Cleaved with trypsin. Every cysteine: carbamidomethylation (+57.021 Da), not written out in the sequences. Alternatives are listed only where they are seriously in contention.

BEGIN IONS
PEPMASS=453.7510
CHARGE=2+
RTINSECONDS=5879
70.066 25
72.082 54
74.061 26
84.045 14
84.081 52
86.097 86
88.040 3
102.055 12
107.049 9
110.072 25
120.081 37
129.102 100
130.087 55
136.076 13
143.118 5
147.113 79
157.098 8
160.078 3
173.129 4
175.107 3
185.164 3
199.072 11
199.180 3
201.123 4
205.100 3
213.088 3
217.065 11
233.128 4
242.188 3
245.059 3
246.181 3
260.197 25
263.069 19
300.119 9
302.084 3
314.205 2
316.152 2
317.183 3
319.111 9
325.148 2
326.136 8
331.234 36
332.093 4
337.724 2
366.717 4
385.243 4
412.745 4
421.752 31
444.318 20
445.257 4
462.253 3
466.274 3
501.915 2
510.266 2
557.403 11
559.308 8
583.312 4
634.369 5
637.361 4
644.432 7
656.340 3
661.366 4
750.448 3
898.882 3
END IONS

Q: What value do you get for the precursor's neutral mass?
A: Take the m/z, subtract 1.00728, multiply what remains by 2, and you get 905.487 Da.

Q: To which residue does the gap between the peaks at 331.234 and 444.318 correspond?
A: It works out to 113.084, which fits leucine or isoleucine (L/I) (residue mass 113.084).

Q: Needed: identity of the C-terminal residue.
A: The residue is lysine (K).

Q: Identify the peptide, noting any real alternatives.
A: M[Oxidation]DSLLALK (confidence 99%)

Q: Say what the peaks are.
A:
immonium K-NH3	84.081
immonium L/I	86.097
immonium D	88.040
y(1)-H2O	129.102
y(1)-NH3	130.087
y(1)	147.113
b(2)-CH4SO	199.072
y(2)-H2O	242.188
b(2)-H2O	245.059
y(2)	260.197
b(2)	263.069
y(3)-NH3	314.205
int(DSL)	316.152
y(3)	331.234
b(3)-H2O	332.093
int(SLLA)	385.243
parent-CH4SO++	421.752
y(4)	444.318
y(5)	557.403
b(6)-CH4SO	583.312
y(6)	644.432

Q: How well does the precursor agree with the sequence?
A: Calc. m/z 453.7519, error -1.9 ppm.

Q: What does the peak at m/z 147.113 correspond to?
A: m/z 147.113, ion y(1), the last residue (K), charge 1+.